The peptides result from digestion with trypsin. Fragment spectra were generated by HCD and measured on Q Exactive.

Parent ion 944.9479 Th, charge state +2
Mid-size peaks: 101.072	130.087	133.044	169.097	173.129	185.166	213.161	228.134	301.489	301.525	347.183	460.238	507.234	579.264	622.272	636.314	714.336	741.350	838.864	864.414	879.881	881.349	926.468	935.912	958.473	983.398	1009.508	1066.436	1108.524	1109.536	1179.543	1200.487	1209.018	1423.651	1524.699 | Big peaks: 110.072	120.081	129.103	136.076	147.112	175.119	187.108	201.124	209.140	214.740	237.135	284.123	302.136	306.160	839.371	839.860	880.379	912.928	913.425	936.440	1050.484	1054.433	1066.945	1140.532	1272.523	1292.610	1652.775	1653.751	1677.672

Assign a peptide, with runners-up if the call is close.
HVQTMLEAVGSLSDDMR - 99%

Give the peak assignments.
mz,ion
101.072,imm Q
110.072,imm H
175.119,y1
209.140,a2
228.134,AVG internal
237.135,b2
306.160,y2
347.183,b3-H2O
579.264,b5-H2O
880.379,y8
936.440,p-NH3++
1009.508,b9
1050.484,y10
1179.543,y11
1292.610,y12
1423.651,y13
1524.699,y14
1652.775,y15

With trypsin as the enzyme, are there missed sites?
Missed sites: 0.